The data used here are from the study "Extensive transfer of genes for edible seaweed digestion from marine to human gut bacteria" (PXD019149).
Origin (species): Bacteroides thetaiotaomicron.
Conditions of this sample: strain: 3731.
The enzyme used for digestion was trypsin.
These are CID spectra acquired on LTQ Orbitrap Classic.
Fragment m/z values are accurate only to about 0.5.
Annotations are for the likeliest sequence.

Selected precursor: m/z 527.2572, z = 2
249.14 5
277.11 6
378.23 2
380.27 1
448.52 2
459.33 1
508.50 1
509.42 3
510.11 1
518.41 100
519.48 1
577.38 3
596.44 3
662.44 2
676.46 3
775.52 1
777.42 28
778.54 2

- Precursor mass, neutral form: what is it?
  The m/z less the proton mass (1.00728), all multiplied by 2, is 1052.500 Da.

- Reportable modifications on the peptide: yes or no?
  No modification to report.

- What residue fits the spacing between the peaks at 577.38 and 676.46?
  Delta = 99.08; match: valine (V) (residue mass 99.07).

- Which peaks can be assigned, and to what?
  518.41 → precursor-18^2
777.42 → y7
277.11 → b2
249.14 → a2
676.46 → y6
577.38 → y5
448.52 → y4

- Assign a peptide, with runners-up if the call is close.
  LYTVEDGEK - confident

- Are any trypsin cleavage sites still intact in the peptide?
  Zero.

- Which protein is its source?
  Peptidyl-prolyl cis-trans isomerase (KHY35_14045, A0A6A2JHP0), residues 15 to 23 (other genes whose proteins hold it: 2).